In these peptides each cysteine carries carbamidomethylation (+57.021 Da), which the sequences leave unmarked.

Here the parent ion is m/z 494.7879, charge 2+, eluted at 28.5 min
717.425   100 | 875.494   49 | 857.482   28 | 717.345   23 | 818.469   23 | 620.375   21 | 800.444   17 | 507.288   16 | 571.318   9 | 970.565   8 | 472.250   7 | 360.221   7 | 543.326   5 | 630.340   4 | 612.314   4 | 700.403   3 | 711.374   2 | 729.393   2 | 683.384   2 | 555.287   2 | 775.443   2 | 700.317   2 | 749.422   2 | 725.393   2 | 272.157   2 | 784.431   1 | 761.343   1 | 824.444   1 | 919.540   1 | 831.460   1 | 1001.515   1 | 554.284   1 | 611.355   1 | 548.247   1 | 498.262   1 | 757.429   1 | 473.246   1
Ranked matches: {"IGTPLFNVK": "very high, 99%"}
Modifications: none | Formula: C47H77N11O12 | Calculated mass: 987.5753 Da | Precursor mass error: -14.2 ppm | Bond coverage: 6 of 8 | Neutral mass: 987.561 Da
Explained peaks:
717.425   100 (y6) | 875.494   49 (y8) | 857.482   28 (y8-H2O) | 717.345   23 (?) | 818.469   23 (y7) | 620.375   21 (y5) | 800.444   17 (?) | 507.288   16 (y4) | 571.318   9 (int PLFNV) | 970.565   8 (?) | 472.250   7 (int PLFN) | 360.221   7 (y3) | 543.326   5 (?) | 630.340   4 (?) | 612.314   4 (?) | 700.403   3 (y6-NH3) | 711.374   2 (?) | 729.393   2 (?) | 683.384   2 (?) | 555.287   2 (?) | 775.443   2 (?) | 700.317   2 (?) | 749.422   2 (?) | 725.393   2 (b7-H2O) | 272.157   2 (b3) | 784.431   1 (?) | 761.343   1 (?) | 824.444   1 (?) | 919.540   1 (?) | 831.460   1 (?) | 1001.515   1 (?) | 554.284   1 (?) | 611.355   1 (b6-H2O) | 548.247   1 (?) | 498.262   1 (?) | 757.429   1 (?) | 473.246   1 (?)

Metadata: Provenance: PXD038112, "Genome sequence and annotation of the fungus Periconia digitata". This sample is of Periconia digitata origin. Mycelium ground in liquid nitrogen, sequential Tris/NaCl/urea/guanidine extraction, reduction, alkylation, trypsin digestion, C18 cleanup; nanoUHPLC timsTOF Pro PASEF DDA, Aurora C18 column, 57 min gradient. Sample details: strain: Y3 (CNCM I-4278); material: mycelium. The sample was digested using trypsin. These spectra were measured on timsTOF Pro.